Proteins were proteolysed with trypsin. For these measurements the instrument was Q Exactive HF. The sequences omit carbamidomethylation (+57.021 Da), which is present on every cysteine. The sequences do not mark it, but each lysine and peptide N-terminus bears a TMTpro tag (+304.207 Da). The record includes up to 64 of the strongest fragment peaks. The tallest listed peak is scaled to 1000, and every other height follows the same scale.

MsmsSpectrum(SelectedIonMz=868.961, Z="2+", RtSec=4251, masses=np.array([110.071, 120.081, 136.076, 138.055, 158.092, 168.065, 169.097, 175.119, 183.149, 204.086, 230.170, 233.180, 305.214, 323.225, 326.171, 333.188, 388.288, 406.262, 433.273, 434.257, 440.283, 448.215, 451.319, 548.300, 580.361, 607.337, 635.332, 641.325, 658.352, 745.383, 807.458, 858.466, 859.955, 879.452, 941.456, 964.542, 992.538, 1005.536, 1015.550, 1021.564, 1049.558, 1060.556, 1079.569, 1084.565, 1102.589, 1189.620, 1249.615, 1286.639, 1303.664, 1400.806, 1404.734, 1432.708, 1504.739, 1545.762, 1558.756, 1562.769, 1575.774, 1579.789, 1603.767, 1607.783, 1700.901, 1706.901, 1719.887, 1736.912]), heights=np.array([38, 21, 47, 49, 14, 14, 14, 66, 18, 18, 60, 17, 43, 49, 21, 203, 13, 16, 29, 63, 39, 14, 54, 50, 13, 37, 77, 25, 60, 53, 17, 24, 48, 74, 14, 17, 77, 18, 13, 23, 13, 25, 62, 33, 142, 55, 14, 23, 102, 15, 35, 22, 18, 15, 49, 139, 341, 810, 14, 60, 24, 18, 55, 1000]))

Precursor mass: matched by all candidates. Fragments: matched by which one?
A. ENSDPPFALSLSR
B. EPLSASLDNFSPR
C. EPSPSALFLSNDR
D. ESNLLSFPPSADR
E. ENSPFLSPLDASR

Best fit: E
Series b and y, matched ions: 7 for A, 3 for B, 3 for C, 6 for D and 17 for E.

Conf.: 0.99
Assignments:
175.12	y1
333.19	y3
448.22	y4
658.35	y6
745.38	y7
858.47	y8
1005.54	y9
1102.59	y10
1189.62	y11
1303.66	y12
434.26	b1
548.30	b2
635.33	b3
879.45	b5
992.54	b6
1079.57	b7
1404.73	b10
158.09	y1-17
641.33	y6-17
1286.64	y12-17
1545.76	b12-17
406.26	a1
607.34	a3
964.54	a6
859.96	prec-18^2+
1736.91	prec
326.17	PLD internal
120.08	imm. F
305.21	whole tag